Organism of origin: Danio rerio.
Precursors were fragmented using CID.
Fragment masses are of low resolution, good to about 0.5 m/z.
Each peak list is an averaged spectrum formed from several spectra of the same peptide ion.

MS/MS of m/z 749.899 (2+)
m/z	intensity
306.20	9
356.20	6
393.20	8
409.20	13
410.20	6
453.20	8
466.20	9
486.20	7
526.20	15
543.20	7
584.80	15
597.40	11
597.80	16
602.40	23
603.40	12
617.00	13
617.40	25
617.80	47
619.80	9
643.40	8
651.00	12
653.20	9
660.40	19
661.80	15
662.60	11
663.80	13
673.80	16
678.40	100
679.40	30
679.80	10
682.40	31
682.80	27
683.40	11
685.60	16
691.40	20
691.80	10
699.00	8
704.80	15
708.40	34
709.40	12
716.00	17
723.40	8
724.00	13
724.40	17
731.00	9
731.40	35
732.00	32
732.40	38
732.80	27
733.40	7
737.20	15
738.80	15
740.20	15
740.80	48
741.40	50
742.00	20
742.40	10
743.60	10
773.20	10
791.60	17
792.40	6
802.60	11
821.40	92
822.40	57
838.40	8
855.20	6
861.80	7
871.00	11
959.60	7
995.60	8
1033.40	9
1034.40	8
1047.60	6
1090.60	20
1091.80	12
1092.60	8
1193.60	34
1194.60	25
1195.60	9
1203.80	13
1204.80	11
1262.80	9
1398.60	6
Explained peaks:
* 306.20 = y(3)
* 453.20 = y(4)
* 678.40 = y(6)
* 791.60 = y(7)
* 1090.60 = y(10)
* 1203.80 = y(11)
* 409.20 = b(4)
* 466.20 = b(5)
* 708.40 = b(7)
* 821.40 = b(8)
* 1193.60 = b(11)
* 660.40 = y(6)-H2O
* 691.40 = b(7)-NH3
* 740.80 = parent-H2O++
* 679.40 = y(6) isotope
* 709.40 = b(7) isotope
* 792.40 = y(7) isotope
* 822.40 = b(8) isotope
* 1194.60 = b(11) isotope
* 1204.80 = y(11) isotope
First choice: Q(pyro)AILGNQLPQFSTV (very high, 99%)
Modifications: cyclisation to pyroglutamate on Q1
Elemental formula: C68H107N17O21
Calculated mass: 1497.7827 Da
Matched intensity: 39%
Cleavages seen: 7 of 13
Residues the ladder does not order: Q1-I3, N6-Q7, P9-Q10, S12-V14